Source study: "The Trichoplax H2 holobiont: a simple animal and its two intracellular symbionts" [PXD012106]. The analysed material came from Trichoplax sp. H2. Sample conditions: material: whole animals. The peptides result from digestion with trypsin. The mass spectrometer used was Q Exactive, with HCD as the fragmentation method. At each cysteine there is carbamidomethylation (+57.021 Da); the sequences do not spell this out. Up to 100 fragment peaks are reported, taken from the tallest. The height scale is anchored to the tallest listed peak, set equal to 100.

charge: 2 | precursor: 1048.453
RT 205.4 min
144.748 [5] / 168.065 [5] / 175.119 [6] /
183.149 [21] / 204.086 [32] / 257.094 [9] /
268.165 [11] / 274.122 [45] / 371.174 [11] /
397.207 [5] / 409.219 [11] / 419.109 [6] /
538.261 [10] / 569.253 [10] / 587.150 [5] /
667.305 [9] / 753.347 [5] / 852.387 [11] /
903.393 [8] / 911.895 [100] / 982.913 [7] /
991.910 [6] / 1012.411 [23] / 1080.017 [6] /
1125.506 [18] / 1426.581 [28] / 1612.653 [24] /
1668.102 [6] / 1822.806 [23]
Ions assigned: [(175.119, "y1"), (409.219, "y3"), (538.261, "y4"), (667.305, "y5"), (852.387, "y7"), (1012.411, "y8"), (1125.506, "y9"), (1426.581, "y12"), (1612.653, "y14"), (1822.806, "y16"), (911.895, "y16++"), (991.910, "y17++"), (274.122, "b2"), (371.174, "b3"), (903.393, "y16-NH3++"), (982.913, "y17-H2O++"), (268.165, "internal PLG"), (397.207, "internal PLGE"), (569.253, "internal PLGEGD")]
Interpretation: ICPLGEGDELCGQEESFR 0.99
Modified residues: only the fixed ones
Molecular formula: C86H134N24O33S2
Monoisotopic mass: 2094.8987 Da
Share of listed intensity explained: 79%
Cleavages seen: 12 of 17
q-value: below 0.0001
From protein: Nitric oxide synthase (TRIADDRAFT_19964, B3RI11)
Stretches of unproven order: G5-E6, G7-E9, G12-Q13, S16-F17